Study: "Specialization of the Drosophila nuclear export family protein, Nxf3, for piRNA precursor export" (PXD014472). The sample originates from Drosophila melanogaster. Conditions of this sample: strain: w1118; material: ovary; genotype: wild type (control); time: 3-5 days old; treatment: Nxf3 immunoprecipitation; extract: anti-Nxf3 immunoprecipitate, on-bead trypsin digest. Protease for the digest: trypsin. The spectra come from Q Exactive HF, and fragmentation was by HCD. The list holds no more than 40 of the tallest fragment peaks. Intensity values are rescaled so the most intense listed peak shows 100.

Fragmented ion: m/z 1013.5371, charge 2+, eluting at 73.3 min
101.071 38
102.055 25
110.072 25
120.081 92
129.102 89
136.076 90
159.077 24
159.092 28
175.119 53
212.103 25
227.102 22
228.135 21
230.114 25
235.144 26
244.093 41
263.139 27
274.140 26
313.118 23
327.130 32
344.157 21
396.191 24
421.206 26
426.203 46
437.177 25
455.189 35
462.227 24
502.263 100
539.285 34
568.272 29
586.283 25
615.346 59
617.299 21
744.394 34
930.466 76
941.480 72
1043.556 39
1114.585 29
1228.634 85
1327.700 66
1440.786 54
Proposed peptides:
1. ENTQLLVNAIWELPTER 99%
PTMs: none; Error: +3.2 ppm; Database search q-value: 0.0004; Observed mass: 2025.060 Da; Order not shown by the fragments: E1-N2, T3-L5, P14-E16
Marked peaks:
175.12 → y1
502.26 → y4
615.35 → y5
744.39 → y6
930.47 → y7
1043.56 → y8
1114.59 → y9
1228.63 → y10
1327.70 → y11
1440.79 → y12
244.09 → b2
586.28 → b5
327.13 → b3-H2O
455.19 → b4-H2O
568.27 → b5-H2O
102.06 → a1
212.10 → int(TQ-H2O)
230.11 → int(TQ)
344.16 → int(NTQ)
101.07 → immonium Q
159.09 → immonium W